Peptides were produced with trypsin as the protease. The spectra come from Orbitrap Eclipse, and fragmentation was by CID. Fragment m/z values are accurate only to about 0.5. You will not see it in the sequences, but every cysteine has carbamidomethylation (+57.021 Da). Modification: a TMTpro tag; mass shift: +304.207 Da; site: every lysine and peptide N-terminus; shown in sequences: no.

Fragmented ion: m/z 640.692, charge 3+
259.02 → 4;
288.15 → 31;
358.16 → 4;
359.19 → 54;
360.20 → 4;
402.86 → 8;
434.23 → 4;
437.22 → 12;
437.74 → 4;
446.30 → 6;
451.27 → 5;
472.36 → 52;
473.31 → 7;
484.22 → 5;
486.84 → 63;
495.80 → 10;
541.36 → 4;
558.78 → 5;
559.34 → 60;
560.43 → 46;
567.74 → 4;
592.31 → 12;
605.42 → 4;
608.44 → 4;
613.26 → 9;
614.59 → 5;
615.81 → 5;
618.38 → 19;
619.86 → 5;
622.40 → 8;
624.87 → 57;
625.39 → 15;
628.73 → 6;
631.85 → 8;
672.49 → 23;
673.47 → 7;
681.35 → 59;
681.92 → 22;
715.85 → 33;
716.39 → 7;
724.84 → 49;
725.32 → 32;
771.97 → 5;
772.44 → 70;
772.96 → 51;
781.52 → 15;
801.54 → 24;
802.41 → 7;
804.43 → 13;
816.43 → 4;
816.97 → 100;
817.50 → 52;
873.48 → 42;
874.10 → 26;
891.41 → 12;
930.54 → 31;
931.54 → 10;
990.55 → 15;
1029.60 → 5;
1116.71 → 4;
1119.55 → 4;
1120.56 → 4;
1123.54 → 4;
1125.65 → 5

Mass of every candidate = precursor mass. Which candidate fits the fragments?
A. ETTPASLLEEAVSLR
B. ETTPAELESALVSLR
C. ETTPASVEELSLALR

(C)

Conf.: high
Fragment matches: 288.15 y2 | 359.19 y3 | 472.36 y4 | 559.34 y5 | 672.49 y6 | 801.54 y7 | 930.54 y8 | 1029.60 y9 | 1116.71 y10 | 558.78 y10++ | 434.23 b1 | 804.43 b5 | 402.86 b5++ | 891.41 b6 | 990.55 b7 | 495.80 b7++ | 1119.55 b8 | 624.87 b9++ | 681.35 b10++ | 724.84 b11++ | 781.52 b12++ | 816.97 b13++ | 541.36 y5-H2O | 618.38 b3-H2O | 486.84 b7-H2O++ | 615.81 b9-H2O++ | 715.85 b11-H2O++ | 772.44 b12-H2O++ | 608.44 a3 | 873.48 b14++ or b6-H2O | 360.20 y3 13C | 473.31 y4 13C | 673.47 y6 13C | 802.41 y7 13C | 931.54 y8 13C